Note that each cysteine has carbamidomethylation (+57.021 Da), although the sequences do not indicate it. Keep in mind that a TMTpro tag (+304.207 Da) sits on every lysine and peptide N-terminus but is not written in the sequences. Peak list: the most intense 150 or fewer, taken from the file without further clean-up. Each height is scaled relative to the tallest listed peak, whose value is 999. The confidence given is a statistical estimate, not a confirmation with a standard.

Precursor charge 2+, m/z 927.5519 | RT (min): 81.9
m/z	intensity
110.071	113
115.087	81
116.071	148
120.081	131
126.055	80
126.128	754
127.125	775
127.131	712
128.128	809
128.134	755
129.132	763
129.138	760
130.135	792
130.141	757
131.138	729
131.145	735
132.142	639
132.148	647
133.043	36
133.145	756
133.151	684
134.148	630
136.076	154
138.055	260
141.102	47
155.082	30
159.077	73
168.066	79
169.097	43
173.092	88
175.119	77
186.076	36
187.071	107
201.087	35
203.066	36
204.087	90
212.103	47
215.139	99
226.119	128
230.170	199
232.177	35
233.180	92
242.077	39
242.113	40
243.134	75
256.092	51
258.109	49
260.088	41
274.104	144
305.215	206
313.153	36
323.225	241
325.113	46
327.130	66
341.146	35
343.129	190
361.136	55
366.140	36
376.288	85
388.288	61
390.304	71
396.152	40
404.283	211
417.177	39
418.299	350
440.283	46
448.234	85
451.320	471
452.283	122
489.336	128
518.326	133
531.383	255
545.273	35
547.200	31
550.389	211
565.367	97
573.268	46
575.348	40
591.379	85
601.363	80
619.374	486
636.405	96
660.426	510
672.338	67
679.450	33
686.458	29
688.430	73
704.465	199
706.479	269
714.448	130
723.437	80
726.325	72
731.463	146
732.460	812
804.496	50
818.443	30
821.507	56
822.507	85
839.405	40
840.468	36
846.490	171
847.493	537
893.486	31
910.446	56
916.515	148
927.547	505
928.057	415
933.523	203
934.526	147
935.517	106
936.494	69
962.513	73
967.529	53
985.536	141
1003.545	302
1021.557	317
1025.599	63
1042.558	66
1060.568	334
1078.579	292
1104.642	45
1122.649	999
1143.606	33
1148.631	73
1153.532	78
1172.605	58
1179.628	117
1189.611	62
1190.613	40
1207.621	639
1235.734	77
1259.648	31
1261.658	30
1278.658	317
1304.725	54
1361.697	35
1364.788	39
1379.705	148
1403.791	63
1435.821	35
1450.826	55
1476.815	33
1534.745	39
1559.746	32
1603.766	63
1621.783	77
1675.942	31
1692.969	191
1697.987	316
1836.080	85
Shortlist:
1. VNTIPGFDGVVK - secure
Molecular formula: C73[13C]14H142N16[15N]4O23; Calculated monoisotopic mass: 1853.0908 Da; Error: -0.8 ppm; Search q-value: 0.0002; Organism: Rattus norvegicus; Precursor neutral mass: 1853.089 Da; Order taken from the database: G6-F7, G9-V10
Fragment annotation:
451.320,y1
550.389,y2
706.479,y4
821.507,y5
1025.599,y7
1122.649,y8
1235.734,y9
1450.826,y11
404.283,b1
518.326,b2
619.374,b3
732.460,b4
1148.631,b8
1304.725,b10
1403.791,b11
1104.642,y8-H2O
601.363,b3-H2O
714.448,b4-H2O
376.288,a1
591.379,a3
704.465,a4
417.177,PGFD internal
573.268,PGFDGV internal
120.081,immonium F
305.215,cleaved tag
126.128,reporter
127.125,reporter
127.131,reporter
128.128,reporter
128.134,reporter
129.132,reporter
129.138,reporter
130.135,reporter
130.141,reporter
131.138,reporter
131.145,reporter
132.142,reporter
132.148,reporter
133.145,reporter
133.151,reporter
134.148,reporter
Probably mixed in: LLEADSSGEATGDSVP, charge 2, m/z 926.46; its peaks: y1 116.071, y2 215.139, b2 531.383, b3 660.426, b4 731.463, b5 846.490, b6 933.523

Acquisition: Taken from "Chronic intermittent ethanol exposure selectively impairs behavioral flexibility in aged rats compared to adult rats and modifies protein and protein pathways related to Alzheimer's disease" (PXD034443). Sample origin: Rattus norvegicus. Conditions of this sample: material: hippocampus; time: young adult (8 weeks old at start); tmt mix: ethanol gavage and water gavage rats; fraction: 12. Enzymatic digestion was performed using trypsin. Instrument used: Q Exactive HF.